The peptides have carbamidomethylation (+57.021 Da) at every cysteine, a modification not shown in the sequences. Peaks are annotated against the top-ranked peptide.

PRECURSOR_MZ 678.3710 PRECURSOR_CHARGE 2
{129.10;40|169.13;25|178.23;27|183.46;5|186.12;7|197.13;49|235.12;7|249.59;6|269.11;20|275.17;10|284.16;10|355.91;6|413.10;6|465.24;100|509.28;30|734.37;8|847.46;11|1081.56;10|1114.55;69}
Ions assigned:
mz,ion
129.10,y1-H2O
275.17,y2
509.28,y4
734.37,b6
847.46,b7
1081.56,b9
1114.55,y9
Best match: KLSEEFLPHQK
P(correct): 0.90
Lower-ranked matches: n/a
Chemical formula: C62H98N16O18
Monoisotopic mass: 1354.7245 Da
Precursor mass error: +2.2 ppm
Cleavages seen: 4 of 10
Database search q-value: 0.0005
Residues the ladder does not order: K1-L2, S3-F6, P8-H9, Q10-K11

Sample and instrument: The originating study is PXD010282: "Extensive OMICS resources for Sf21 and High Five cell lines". Species in the dataset: Spodoptera frugiperda and Trichoplusia ni. Sample conditions: strain: High Five; material: cells; extract: tryptic peptides, high pH reversed-phase prefractionated; method: MaxQuant Andromeda peak list, HCD FTMS. The peptides result from digestion with trypsin. Peaks come from MaxQuant's processed lists, in which most multiply charged fragments are given as 1+.